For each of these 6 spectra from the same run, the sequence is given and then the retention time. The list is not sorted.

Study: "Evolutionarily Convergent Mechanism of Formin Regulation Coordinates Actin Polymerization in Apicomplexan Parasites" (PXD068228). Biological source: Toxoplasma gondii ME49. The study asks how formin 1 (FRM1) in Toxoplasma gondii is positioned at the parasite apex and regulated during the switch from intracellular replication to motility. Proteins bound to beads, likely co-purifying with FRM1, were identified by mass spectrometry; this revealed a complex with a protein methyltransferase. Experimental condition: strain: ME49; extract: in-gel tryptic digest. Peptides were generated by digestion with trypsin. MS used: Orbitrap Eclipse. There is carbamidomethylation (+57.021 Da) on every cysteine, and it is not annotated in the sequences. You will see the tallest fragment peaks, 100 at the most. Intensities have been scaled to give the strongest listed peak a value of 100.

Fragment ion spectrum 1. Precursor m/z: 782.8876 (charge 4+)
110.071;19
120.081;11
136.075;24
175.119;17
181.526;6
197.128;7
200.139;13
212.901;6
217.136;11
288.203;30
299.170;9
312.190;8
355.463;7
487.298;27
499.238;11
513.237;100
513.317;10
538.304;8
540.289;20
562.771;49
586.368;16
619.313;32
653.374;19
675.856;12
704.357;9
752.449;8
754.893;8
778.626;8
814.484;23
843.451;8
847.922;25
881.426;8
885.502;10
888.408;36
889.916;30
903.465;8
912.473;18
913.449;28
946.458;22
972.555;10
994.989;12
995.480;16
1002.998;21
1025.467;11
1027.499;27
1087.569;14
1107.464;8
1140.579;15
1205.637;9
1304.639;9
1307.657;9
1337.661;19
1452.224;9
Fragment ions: 175.119 y1 +R | 288.203 y2 +L | 540.289 y4 +HD | 653.374 y5 +L | 752.449 y6 +V | 912.473 y7 +C | 1027.499 y8 +D | 1140.579 y9 +L | 889.916 y15++ | 946.458 y16++ +L | 1002.998 y17++ +I | 888.408 b8 | 1025.467 b9 +H | 513.237 b9++ | 562.771 b10++ +V | 619.313 b11++ +I | 675.856 b12++ +L | 754.893 b14++ +GT | 847.922 b16++ +GE | 913.449 b17++ +M | 778.626 parent-NH3++++ | 110.071 imm. H | 136.075 imm. Y
Plausible peptides:
- TRVEESGEHVILGTGEMYLDCVLHDLR (very strong)
Eluted at 103.8 min

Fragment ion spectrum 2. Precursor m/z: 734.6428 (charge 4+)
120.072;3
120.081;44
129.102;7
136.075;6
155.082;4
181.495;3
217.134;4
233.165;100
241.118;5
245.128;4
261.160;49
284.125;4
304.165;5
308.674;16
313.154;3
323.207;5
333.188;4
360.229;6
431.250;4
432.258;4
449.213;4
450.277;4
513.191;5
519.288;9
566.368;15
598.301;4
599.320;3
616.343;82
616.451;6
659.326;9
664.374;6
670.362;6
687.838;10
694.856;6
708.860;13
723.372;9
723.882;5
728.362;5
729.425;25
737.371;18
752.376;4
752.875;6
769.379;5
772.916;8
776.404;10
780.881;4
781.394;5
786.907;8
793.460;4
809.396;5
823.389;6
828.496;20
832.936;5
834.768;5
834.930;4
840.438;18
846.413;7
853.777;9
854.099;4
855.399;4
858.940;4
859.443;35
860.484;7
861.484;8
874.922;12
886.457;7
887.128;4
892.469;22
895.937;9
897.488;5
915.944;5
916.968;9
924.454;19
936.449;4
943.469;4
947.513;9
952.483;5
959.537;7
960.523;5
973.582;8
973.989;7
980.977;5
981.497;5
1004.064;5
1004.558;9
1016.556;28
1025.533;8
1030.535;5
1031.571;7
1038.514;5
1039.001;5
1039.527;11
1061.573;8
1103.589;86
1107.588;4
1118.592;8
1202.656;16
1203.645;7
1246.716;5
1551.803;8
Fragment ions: 333.188 y3 +SAR | 432.258 y4 +V | 519.288 y5 +S | 616.343 y6 +P | 308.674 y6++ | 729.425 y7 +L | 828.496 y8 +V | 959.537 y9 +M | 1016.556 y10 +G | 1103.589 y11 +S | 1202.656 y12 +V | 670.362 y13++ +H | 1551.803 y15 +PD | 776.404 y15++ | 947.513 y18++ +TKL | 1004.064 y19++ +L | 1061.573 y20++ +D | 1118.592 y21++ +N | 840.438 y24+++ +PGE | 859.443 y25+++ +G | 892.469 y26+++ +V | 261.160 b2 +FI | 360.229 b3 +V | 599.320 y6-NH3 | 858.940 b16-NH3++ | 233.165 a2 | 155.082 int GP | 284.125 int PGE | 449.213 int PDHV | 513.191 int PGEND | 120.081 imm. F | 1004.558 y19++ M+1
Plausible peptides:
- FIVGPGENDLTKLPDHVSGMVLPSVSAR (very strong)
Eluted at 91.6 min

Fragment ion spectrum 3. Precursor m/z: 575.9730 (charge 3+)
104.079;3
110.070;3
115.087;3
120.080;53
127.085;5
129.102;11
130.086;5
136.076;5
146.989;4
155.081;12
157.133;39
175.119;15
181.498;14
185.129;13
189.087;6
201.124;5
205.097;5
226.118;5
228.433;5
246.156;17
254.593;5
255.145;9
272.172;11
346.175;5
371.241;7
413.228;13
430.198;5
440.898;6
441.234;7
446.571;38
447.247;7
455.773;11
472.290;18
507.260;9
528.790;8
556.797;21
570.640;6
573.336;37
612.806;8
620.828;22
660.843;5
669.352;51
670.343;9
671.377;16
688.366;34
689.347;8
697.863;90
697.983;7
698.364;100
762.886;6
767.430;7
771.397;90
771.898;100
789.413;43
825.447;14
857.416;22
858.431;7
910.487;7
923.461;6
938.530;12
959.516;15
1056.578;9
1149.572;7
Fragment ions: 175.119 y1 +R | 246.156 y2 +A | 857.416 y9 | 507.260 y10++ +R | 556.797 y11++ +V | 620.828 y12++ +Q | 669.352 y13++ +P | 697.863 y14++ +G | 771.397 y15++ +F | 185.129 b2 +AL | 660.843 y13-NH3++ | 689.347 y14-NH3++ | 762.886 y15-NH3++ | 157.133 a2 | 127.085 int GP-CO | 155.081 int GP | 205.097 int FG | 226.118 int PQ | 120.080 imm. F | 698.364 y14++ M+1 | 771.898 y15++ M+1
Plausible peptides:
- ALFGPQVRPGPSGSEAR (very strong)
Eluted at 40.7 min

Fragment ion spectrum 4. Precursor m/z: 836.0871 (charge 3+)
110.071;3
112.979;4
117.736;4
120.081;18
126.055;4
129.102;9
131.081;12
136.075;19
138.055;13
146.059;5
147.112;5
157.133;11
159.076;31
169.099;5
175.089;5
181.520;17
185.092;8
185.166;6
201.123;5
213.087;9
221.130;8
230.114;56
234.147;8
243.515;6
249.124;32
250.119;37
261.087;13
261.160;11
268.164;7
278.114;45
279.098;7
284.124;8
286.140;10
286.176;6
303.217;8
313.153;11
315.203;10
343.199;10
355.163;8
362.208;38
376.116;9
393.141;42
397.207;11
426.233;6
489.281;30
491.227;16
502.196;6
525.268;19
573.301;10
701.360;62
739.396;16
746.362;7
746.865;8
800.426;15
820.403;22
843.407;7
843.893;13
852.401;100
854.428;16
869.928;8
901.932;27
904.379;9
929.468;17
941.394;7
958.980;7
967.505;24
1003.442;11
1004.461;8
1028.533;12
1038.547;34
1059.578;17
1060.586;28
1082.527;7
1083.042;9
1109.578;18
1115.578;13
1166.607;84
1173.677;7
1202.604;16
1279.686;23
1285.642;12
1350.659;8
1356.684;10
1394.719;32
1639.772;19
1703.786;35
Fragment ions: 147.112 y1 +K | 303.217 y2 +R | 489.281 y4 +GE | 701.360 y6 +PD | 800.426 y7 +V | 929.468 y8 +E | 1028.533 y9 +V | 1115.578 y10 +S | 1202.604 y11 +S | 746.362 y14++ +AAM[Oxidation] | 1703.786 y16 +PD | 852.401 y16++ | 901.932 y17++ +V | 1082.527 y20++ +TFL | 159.076 b2 +SA | 230.114 b3 +A | 343.199 b4 +I | 129.102 y1-H2O | 1285.642 y12-CH4SO | 1356.684 y13-CH4SO | 820.403 y16-CH4SO++ | 843.407 y16-H2O++ | 843.893 y16-NH3++ | 869.928 y17-CH4SO++ | 426.233 b5-H2O | 573.301 b6-H2O | 131.081 a2 | 315.203 a4 | 268.164 int AIT-H2O | 284.124 int PDA | 286.176 int AIT | 355.163 int PDAA | 362.208 int ITF | 393.141 int AM[Oxidation]SS | 502.196 int PDAAM[Oxidation] | 120.081 imm. F | 746.865 y14++ M+1
Plausible peptides:
- SAAITFLVPDAAM[Oxidation]SSVEVPDGERK (very strong)
Eluted at 82.5 min

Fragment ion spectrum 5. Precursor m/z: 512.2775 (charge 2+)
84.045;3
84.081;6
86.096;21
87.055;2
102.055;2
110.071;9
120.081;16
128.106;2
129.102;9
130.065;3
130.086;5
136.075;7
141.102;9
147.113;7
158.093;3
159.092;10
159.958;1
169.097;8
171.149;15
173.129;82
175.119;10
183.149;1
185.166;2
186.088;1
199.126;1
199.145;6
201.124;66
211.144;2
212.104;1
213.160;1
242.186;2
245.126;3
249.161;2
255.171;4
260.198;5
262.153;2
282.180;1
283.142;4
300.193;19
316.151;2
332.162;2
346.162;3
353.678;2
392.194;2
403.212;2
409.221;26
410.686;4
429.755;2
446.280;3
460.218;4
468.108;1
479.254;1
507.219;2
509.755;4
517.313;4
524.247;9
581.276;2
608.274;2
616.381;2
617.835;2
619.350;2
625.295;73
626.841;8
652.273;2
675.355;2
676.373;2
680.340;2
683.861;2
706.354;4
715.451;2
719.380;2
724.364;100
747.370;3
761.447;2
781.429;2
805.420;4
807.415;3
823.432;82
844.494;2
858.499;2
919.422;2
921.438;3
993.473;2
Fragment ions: 175.119 y1 +R | 262.153 y2 +S | 409.221 y3 +F | 524.247 y4 +D | 625.295 y5 +T | 724.364 y6 +V | 823.432 y7 +V | 201.124 b2 +SL | 300.193 b3 +V | 158.093 y1-NH3 | 245.126 y2-NH3 | 392.194 y3-NH3 | 507.219 y4-NH3 | 608.274 y5-NH3 | 706.354 y6-H2O | 353.678 y6-H2O++ | 805.420 y7-H2O | 403.212 y7-H2O++ | 282.180 b3-H2O | 173.129 a2 | 171.149 int VV-CO | 185.166 int LV-CO | 199.145 int VV | 213.160 int LV | 316.151 int VTD | 86.096 imm. L/I | 120.081 imm. F
Plausible peptides:
- SLVVTDFSR (very strong)
Eluted at 55.0 min

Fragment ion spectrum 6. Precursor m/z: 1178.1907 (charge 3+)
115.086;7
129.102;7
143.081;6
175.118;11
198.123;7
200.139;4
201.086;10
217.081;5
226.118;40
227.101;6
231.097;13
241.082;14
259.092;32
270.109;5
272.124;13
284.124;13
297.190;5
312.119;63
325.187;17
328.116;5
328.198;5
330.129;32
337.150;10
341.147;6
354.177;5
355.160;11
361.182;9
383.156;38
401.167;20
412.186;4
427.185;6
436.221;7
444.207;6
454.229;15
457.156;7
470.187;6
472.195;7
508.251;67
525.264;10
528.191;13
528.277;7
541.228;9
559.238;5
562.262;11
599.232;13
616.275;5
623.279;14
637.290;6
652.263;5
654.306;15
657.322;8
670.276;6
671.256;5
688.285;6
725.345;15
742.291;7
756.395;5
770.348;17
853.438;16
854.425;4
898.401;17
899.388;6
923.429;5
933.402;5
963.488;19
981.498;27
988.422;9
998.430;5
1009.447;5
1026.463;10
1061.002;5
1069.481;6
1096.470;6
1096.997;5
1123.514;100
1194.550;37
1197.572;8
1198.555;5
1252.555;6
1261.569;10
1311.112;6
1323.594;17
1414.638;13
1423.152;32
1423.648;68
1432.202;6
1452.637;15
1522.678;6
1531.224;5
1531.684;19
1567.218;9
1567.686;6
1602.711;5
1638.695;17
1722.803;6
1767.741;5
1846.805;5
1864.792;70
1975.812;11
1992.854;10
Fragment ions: 175.118 y1 +R | 361.182 y3 +GE | 508.251 y4 +F | 623.279 y5 +D | 770.348 y6 +F | 898.401 y7 +Q | 1026.463 y8 +Q | 1123.514 y9 +P | 562.262 y9++ | 1194.550 y10 +A | 1323.594 y11 +E | 1452.637 y12 +E | 1638.695 y14 +GE | 1767.741 y15 +E | 1864.792 y16 +P | 1992.854 y17 +Q | 1423.152 y25++ | 259.092 b2 +EE | 330.129 b3 +A | 401.167 b4 +A | 559.238 b6 +AS | 1975.812 y17-NH3 | 988.422 y17-NH3++ | 1252.555 y22-NH3++ | 1414.638 y25-NH3++ | 241.082 b2-H2O | 312.119 b3-H2O | 383.156 b4-H2O | 541.228 b6-H2O | 231.097 a2 | 115.086 int AA-CO | 143.081 int AA | 198.123 int PQ-CO | 200.139 int AK | 201.086 int EA | 217.081 int SE | 226.118 int PQ | 227.101 int EP | 272.124 int EAA | 284.124 int PEG | 325.187 int PQV | 328.198 int AKQ | 337.150 int EPQ-H2O | 354.177 int PQQ | 355.160 int EPQ | 427.185 int EEAP | 454.229 int EPQV | 525.264 int PQVEA | 616.275 int PQQFD | 654.306 int PQVEAE | 671.256 int PEGEEE | 1423.648 y25++ M+1
Plausible peptides:
- EEAAASEPQVEAEAKQPEGEEEAPQQFDFGER (very strong)
Eluted at 67.0 min